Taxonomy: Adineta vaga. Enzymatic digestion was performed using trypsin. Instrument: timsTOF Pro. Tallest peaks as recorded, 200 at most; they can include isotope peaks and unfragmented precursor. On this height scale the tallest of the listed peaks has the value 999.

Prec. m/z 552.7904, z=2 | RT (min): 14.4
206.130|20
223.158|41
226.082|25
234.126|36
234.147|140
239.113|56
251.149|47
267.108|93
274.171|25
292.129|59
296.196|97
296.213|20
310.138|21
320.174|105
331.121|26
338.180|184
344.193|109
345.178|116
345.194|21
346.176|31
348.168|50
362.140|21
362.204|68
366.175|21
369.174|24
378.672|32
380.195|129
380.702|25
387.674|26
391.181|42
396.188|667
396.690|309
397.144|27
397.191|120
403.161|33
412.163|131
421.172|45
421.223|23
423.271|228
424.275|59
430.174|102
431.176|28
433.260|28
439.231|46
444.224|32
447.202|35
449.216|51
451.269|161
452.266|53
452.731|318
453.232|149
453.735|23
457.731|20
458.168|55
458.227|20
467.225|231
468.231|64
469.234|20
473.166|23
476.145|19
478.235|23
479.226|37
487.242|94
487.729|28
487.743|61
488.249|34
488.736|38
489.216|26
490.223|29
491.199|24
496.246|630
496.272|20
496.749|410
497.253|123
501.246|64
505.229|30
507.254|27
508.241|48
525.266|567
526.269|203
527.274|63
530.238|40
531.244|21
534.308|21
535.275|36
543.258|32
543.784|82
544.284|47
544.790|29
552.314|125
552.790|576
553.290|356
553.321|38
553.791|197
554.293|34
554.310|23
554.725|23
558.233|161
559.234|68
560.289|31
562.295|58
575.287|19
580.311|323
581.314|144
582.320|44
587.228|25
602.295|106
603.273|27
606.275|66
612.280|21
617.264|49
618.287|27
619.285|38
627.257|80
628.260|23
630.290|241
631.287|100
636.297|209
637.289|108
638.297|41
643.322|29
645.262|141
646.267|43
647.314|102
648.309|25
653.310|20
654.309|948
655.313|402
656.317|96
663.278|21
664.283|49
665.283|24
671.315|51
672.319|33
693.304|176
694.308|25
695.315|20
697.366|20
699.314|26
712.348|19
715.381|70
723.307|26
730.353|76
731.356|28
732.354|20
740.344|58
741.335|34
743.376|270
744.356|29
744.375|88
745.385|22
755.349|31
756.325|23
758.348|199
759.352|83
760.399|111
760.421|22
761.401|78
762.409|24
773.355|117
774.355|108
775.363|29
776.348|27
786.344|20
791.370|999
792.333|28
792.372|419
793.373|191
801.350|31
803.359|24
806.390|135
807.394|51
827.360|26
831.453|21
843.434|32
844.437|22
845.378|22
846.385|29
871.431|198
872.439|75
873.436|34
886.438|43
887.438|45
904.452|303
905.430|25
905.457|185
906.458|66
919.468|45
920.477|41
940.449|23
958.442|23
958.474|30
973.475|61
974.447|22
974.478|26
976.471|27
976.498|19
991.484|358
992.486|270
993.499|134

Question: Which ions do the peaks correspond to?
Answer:
234.147: y2
362.204: y3
525.266: y4
654.309: y5
791.370: y6
396.188: y6++
904.452: y7
452.731: y7++
991.484: y8
496.246: y8++
451.269: b4
580.311: b5
743.376: b6
871.431: b7
958.474: b8
344.193: y3-H2O
345.178: y3-NH3
507.254: y4-H2O
508.241: y4-NH3
636.297: y5-H2O
637.289: y5-NH3
773.355: y6-H2O
387.674: y6-NH3++
886.438: y7-H2O
887.438: y7-NH3
444.224: y7-NH3++
973.475: y8-H2O
974.447: y8-NH3
487.242: y8-H2O++
487.729: y8-NH3++
296.196: b3-H2O
433.260: b4-H2O
562.295: b5-H2O
940.449: b8-H2O
423.271: a4
552.314: a5
715.381: a6
843.434: a7
543.784: prec-H2O++
552.790: prec++
223.158: internal LH-CO
239.113: internal HE-CO
251.149: internal LH
267.108: internal HE
292.129: internal YQ
320.174: internal SLH-H2O
338.180: internal SLH
380.195: internal LHE
403.161: internal EYQ-H2O
412.163: internal HEY-H2O
421.172: internal EYQ
430.174: internal HEY
467.225: internal SLHE
543.258: internal LHEY
558.233: internal HEYQ
345.194: y3-H2O 13C
396.690: y6++ 13C
397.191: y6++ 13C2
424.275: a4 13C
431.176: internal HEY 13C
453.232: y7++ 13C
453.735: y7++ 13C2
468.231: internal SLHE 13C
469.234: internal SLHE 13C2
487.743: y8-H2O++ 13C
488.249: y8-H2O++ 13C2
496.749: y8++ 13C
497.253: y8++ 13C2
526.269: y4 13C
527.274: y4 13C2
544.284: prec-H2O++ 13C
544.790: prec-H2O++ 13C2
553.290: prec++ 13C
553.321: a5 13C
553.791: prec++ 13C2
554.293: prec++ 13C3
559.234: internal HEYQ 13C
581.314: b5 13C
582.320: b5 13C2
638.297: y5-NH3 13C
655.313: y5 13C
656.317: y5 13C2
744.375: b6 13C
745.385: b6 13C2
774.355: y6-H2O 13C
775.363: y6-H2O 13C2
792.372: y6 13C
793.373: y6 13C2
844.437: a7 13C
872.439: b7 13C
873.436: b7 13C2
905.457: y7 13C
906.458: y7 13C2
974.478: y8-H2O 13C
992.486: y8 13C

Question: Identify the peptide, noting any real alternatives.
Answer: ISLHEYQSK [firm, 99%]

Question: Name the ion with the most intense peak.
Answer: That peak, m/z 791.370, is y6: the last 6 residues (HEYQSK), charge 1+.

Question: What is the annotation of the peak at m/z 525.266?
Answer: The ion y4 gives the peak at m/z 525.266; it corresponds to the last 4 residues (YQSK), charge 1+.

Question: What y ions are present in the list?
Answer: y2, y3, y4, y5, y6, y7 and y8.

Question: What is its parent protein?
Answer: Succinate--CoA ligase [ADP-forming] subunit beta, mitochondrial (XAT740_LOCUS45410, A0A815ZBF2, Adineta ricciae), residues 34 to 42 (shared; other genes: 13).